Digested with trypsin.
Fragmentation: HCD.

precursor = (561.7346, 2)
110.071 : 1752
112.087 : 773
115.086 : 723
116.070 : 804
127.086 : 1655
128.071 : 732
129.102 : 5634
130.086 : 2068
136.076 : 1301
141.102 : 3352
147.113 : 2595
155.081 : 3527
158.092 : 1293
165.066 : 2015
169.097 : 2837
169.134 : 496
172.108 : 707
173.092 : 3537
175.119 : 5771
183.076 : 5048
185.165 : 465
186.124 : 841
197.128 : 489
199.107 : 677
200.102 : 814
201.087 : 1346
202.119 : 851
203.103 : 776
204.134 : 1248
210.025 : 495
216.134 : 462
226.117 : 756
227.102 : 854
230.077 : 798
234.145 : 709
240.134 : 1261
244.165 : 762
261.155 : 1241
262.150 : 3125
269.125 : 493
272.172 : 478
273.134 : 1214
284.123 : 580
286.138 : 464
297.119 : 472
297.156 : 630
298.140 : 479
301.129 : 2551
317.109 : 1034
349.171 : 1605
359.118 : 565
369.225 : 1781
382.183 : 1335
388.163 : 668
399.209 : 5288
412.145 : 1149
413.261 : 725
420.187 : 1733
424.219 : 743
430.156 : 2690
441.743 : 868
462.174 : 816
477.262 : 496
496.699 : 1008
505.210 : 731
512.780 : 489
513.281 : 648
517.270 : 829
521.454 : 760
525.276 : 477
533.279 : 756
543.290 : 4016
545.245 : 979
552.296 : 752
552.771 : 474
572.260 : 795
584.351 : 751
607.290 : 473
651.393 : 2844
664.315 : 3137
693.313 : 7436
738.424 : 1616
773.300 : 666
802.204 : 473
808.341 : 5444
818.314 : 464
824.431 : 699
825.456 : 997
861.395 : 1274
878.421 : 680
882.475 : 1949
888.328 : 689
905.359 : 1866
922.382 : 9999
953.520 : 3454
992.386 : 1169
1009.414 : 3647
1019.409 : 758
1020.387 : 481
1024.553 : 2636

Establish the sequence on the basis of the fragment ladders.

Precursor at m/z 561.7346 and 2+, hence neutral mass 1121.455 Da.

y ions, from the C-terminus, starting at water plus a proton (19.018):
y1 175.119: +156.101 = R
y2 262.150: +87.031 = S
y3 399.209: +137.059 = H
y5 693.313: +294.104 = a gap consistent with F + M(+15.99), or M + Y
y6 808.341: +115.028 = D
y7 922.382: +114.041 = N
y8 1009.414: +87.032 = S
Last y ion to MH+: 113.05 = A with the terminal +42.01

Start at 1.007 (a proton) and follow the b series from the N-terminus:
b2 201.087: +200.080 = a gap consistent with A + E
b4 430.156: +229.069 = a gap consistent with D + N

These singly charged ions give only part of the sequence: (ac)-ASND[gap 294.104]HSR.

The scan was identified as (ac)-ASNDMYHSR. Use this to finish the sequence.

294.104 Da is MY, whose residues add up to 294.104.
Its calculated mass is 1121.456 Da, and the precursor gives 1121.455.

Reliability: 99%
Matched peaks:
y7+	922.382
y5+	693.313
y1+	175.119
y6+	808.341
y3+	399.209
b2-H2O+	183.076
y8+	1009.414
a2+	173.092
y2+	262.150
b4+	430.156
internal YH	301.129
y7-NH3+	905.359
imm. H	110.071
b2+	201.087
y3-NH3+	382.183
imm. Y	136.076
y1-NH3+	158.092
internal YH-CO	273.134
y8-NH3+	992.386
b4-H2O+	412.145
internal SND	317.109
y8-NH3++	496.699
y4-NH3+	545.245
internal ND	230.077
imm. R-NH3	112.087
y8++	505.210
internal YHS	388.163
b3-H2O+	297.119